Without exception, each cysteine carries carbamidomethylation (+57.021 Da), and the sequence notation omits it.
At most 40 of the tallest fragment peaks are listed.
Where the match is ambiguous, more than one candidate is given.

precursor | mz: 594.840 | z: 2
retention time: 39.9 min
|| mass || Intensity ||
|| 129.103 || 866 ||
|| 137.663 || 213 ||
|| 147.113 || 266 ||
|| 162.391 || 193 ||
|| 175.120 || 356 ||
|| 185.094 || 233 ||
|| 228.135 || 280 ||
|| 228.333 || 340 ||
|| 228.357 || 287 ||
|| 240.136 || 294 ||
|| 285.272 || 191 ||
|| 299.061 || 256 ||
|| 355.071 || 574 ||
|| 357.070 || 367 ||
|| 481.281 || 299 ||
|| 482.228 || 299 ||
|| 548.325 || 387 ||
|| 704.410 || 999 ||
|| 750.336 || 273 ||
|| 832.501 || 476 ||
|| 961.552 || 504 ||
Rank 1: GAVEKGVPLYR - near certain, 99%
Explained intensity: 42%
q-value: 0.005
Observed mass: 1187.665 Da
Peptide ends: one end was not made by the enzyme
Peak labels: [(175.120, "y1"), (548.325, "y4"), (704.410, "y6"), (832.501, "y7"), (961.552, "y8"), (481.281, "y8++"), (228.135, "b3")]

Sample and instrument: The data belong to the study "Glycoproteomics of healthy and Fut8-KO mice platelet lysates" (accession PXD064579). The sample comes from Mus musculus. The sample was digested using trypsin. Instrument: Orbitrap Exploris 480, HCD.